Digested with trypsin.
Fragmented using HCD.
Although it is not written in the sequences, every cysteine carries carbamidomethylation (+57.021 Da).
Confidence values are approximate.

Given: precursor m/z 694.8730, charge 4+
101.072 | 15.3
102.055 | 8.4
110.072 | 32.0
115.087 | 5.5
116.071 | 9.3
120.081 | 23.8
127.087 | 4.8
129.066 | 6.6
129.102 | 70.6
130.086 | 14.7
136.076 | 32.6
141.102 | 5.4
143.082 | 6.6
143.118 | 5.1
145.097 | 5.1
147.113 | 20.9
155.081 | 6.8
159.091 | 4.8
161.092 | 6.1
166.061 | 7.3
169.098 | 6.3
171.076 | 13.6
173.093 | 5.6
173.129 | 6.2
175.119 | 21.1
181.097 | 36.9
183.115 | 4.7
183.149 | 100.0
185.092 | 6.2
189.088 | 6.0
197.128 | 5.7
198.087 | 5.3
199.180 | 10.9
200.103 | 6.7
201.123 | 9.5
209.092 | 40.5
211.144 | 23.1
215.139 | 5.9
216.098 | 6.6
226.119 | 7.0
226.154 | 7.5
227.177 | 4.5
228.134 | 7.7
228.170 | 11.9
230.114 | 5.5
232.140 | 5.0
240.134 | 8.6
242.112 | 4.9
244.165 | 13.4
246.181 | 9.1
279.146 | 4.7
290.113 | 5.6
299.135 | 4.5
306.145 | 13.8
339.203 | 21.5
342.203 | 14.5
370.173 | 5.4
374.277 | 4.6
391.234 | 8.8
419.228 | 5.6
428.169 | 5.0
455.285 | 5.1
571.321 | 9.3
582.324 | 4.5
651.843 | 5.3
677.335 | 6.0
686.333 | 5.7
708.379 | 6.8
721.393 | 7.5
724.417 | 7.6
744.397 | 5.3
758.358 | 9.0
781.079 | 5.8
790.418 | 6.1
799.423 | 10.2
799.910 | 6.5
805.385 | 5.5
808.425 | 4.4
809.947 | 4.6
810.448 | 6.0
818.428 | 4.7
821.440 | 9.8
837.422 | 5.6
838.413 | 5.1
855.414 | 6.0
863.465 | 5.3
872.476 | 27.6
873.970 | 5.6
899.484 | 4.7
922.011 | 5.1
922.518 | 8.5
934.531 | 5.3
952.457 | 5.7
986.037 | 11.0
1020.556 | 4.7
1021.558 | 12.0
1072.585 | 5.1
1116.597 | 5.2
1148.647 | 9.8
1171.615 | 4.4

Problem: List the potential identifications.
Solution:
1. [-17.0265]-QPPIQSTAGAVPVRNEKGEISMEKVK, probability 99%

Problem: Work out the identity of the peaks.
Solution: 101.072 imm(Q); 102.055 imm(E); 129.102 y1-H2O; 130.086 y1-NH3; 147.113 y1; 181.097 a2; 200.103 internal-AGA; 209.092 b2; 228.134 internal-GAV; 228.170 y2-H2O; 230.114 internal-TAG; 246.181 y2; 306.145 b3; 339.203 internal-PIQ; 374.277 y3; 391.234 a4; 419.228 b4; 721.393 y6; 863.465 y15-H2O^2; 872.476 y15^2; 922.011 y16^2; 922.518 y16^2 13C; 986.037 y18^2; 1021.558 y19^2; 1148.647 y10

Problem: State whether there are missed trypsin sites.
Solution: 3 (after R14, K17 and K24).

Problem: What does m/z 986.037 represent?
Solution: At m/z 986.037: y18^2, corresponding to the last 18 residues (GAVPVRNEKGEISMEKVK), charge 2+.

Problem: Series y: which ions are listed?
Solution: y1, y2, y3, y6, y10, y15, y16, y18 and y19.

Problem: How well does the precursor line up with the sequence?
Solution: Taking 694.8720 as the calculated m/z, the error equals +1.4 ppm.